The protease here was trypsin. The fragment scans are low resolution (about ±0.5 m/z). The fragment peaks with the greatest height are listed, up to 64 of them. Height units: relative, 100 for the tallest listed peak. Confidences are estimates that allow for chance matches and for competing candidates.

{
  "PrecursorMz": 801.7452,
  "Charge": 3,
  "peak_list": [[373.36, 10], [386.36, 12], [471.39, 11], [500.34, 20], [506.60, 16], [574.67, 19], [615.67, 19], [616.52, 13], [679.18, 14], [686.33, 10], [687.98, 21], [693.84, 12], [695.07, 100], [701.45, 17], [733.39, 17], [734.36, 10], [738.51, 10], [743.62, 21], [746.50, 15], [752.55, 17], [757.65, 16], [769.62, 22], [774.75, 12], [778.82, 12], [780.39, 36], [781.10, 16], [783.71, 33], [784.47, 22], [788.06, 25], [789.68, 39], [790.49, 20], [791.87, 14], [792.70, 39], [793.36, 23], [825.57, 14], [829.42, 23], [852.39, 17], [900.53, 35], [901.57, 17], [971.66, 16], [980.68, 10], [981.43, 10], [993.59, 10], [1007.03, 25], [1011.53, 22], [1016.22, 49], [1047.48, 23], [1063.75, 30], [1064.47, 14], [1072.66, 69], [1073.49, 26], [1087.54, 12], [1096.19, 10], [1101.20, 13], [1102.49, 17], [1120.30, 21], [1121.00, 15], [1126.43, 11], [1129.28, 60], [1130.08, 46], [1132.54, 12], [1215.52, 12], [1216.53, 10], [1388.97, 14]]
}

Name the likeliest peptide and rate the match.
LVFTHQVSVDETM[Oxidation]AQQEAIIK - near certain, 99%

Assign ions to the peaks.
- y3, 373.36
- y6, 701.45
- y7, 829.42
- y8, 900.53
- y9, 1047.48
- y10 2+, 574.67
- y13 2+, 746.50
- y14 2+, 789.68
- y19 2+, 1096.19
- b7, 825.57
- b9, 1011.53
- b10, 1126.43
- b12 2+, 679.18
- b13 2+, 752.55
- b14 2+, 788.06
- b15 2+, 852.39
- b17 2+, 980.68
- b18 2+, 1016.22
- b19 2+, 1072.66
- b20 2+, 1129.28
- b9-H2O, 993.59
- b18-H2O 2+, 1007.03
- y8 13C, 901.57

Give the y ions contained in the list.
y3, y6, y7, y8, y9, y10, y13, y14 and y19.